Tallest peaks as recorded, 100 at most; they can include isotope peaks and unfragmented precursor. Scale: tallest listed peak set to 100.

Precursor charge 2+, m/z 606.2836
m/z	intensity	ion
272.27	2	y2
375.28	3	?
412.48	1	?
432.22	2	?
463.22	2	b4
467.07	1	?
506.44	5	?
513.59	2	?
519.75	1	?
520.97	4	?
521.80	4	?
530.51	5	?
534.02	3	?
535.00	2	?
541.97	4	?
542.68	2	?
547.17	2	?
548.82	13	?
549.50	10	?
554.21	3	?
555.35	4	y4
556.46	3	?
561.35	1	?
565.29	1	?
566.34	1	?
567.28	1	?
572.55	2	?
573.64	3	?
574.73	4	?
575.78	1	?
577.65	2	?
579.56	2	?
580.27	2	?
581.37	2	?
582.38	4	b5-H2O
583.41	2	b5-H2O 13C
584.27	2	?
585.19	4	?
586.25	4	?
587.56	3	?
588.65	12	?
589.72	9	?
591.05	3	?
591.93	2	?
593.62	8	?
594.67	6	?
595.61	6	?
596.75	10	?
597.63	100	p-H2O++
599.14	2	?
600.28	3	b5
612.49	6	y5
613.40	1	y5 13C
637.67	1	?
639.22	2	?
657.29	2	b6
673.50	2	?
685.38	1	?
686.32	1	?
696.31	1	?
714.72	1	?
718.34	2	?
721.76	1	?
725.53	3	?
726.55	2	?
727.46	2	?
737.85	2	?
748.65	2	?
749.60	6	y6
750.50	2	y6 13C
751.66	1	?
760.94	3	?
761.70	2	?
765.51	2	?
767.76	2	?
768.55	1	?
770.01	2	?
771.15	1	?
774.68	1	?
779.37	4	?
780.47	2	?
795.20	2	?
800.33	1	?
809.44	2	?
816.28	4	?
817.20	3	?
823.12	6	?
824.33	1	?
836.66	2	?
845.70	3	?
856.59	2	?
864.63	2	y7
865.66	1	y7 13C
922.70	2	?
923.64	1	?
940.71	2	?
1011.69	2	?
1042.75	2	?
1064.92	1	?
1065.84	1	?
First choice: EAFDHGPWPR
Est. probability: 0.99
Modified residues: none
Formula: C56H74N16O15
Precursor mass error: +0.6 ppm
Explained intensity: 36%
Bonds covered: 5 of 9
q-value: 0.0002
Measured neutral mass: 1210.553 Da

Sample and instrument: The sample material stems from Selaginella moellendorffii. Experimental condition: run type: fraction series; material: green tissue; extract: native protein extract, size exclusion chromatography; fraction: SEC fraction 20. The protease used was trypsin. Mass spectrometer: Orbitrap Fusion Lumos. Fragment tolerance: 0.5 m/z.